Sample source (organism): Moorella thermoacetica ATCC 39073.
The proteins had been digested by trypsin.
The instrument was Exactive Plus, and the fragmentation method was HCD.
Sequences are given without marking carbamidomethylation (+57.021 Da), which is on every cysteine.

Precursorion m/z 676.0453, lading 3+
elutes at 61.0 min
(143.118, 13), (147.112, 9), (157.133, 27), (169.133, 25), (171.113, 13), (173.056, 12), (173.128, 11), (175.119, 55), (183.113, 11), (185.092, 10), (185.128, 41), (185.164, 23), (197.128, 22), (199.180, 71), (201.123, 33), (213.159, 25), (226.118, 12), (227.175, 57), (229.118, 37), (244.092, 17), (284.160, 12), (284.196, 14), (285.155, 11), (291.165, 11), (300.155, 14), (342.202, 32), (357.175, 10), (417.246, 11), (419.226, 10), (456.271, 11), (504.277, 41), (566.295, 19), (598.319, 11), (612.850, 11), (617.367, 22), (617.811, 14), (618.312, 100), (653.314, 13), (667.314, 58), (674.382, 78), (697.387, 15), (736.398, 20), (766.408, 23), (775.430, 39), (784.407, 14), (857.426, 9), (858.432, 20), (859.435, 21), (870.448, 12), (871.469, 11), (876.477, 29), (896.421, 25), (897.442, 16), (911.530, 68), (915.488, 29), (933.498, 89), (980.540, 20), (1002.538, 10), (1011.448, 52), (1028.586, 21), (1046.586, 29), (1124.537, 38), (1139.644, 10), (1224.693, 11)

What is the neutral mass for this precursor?
The calculation (m/z − 1.00728) × 3 returns 2025.114 Da.

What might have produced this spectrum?
LAVEQGVSPVIGTTGISLER - 0.99

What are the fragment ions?
a2 157.133 | y1 175.119 | b2 185.128 | internal-VSP 284.160 | b3 284.196 | internal-QGV 285.155 | internal-AVE 300.155 | internal-VEQ 357.175 | y3 417.246 | y4 504.277 | b6 598.319 | y12-H2O++ 612.850 | y5 617.367 | y6 674.382 | b7 697.387 | b8-H2O 766.408 | y7 775.430 | y8 876.477 | y9-H2O 915.488 | y9 933.498 | b10 980.540 | y10 1046.586 | y12-H2O 1224.693
Likely interfering peptide: LLIDCGLFQGSK [z=2] - y1 147.112 | b2 227.175 | y3 291.165 | y4 419.226 | y5 566.295 | y7 736.398 | y10 1124.537